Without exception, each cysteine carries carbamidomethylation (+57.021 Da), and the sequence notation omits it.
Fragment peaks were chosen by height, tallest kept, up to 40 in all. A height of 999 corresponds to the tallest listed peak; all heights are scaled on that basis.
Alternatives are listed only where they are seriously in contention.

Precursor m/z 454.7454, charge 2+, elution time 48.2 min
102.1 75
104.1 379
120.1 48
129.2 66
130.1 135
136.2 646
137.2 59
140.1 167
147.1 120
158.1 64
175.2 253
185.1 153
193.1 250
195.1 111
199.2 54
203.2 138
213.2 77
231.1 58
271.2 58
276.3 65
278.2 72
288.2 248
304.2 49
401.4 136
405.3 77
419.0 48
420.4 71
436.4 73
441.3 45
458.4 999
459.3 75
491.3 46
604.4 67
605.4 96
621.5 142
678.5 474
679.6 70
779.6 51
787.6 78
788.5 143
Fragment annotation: {"a1": 102.1, "immonium Y": 136.2, "y1-NH3": 158.1, "y1": 175.2, "a2": 203.2, "b2-H2O": 213.2, "b2": 231.1, "b3 or y2": 288.2, "y3": 401.4, "y4-NH3": 441.3, "y4": 458.4, "y4 isotope": 459.3, "b5-NH3": 491.3, "y5-NH3": 604.4, "y5": 621.5, "y6": 678.5, "y6 isotope": 679.6, "y7": 779.6}
Potential peptides:
1. ETGYGLIR | almost certain, 99%
Formula: C40H65N11O13 | Calculated monoisotopic mass: 907.4763 Da | Error: -0.1 ppm | Bond coverage: 6 of 7 | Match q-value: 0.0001 | Species: Deinococcus radiodurans | Neutral mass: 907.476 Da

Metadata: The sample was digested using trypsin. Fragmentation used: HCD. The fragment scans are low resolution (about ±0.5 m/z).